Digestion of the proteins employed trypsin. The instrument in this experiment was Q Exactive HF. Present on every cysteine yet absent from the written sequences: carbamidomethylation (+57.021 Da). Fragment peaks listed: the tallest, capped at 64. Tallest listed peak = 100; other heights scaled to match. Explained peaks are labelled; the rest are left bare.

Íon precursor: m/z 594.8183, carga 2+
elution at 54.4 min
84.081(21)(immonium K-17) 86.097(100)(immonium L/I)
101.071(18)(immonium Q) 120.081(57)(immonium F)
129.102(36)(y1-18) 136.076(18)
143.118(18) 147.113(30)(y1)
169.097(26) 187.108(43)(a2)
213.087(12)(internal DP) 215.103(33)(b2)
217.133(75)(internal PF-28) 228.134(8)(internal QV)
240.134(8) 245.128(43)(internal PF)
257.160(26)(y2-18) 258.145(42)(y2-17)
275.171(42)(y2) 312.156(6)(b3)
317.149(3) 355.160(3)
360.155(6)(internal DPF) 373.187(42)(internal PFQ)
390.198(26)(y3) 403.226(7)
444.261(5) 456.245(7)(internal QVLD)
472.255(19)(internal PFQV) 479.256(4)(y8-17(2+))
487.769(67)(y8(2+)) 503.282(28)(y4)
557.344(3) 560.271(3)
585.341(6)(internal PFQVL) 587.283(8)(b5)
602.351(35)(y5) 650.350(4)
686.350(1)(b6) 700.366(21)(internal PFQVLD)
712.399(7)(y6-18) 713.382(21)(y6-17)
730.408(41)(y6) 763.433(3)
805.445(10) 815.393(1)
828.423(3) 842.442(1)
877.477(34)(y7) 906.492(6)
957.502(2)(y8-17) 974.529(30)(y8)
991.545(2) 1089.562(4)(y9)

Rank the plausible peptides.
VDPFQVLDQK
Probability: 99%

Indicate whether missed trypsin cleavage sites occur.
Count: 0.

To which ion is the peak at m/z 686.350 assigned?
m/z 686.350, ion b6, the first 6 residues (VDPFQV), charge 1+.

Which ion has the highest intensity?
Ion: immonium L/I. m/z: 86.097. Corresponds to the immonium ion of leucine or isoleucine.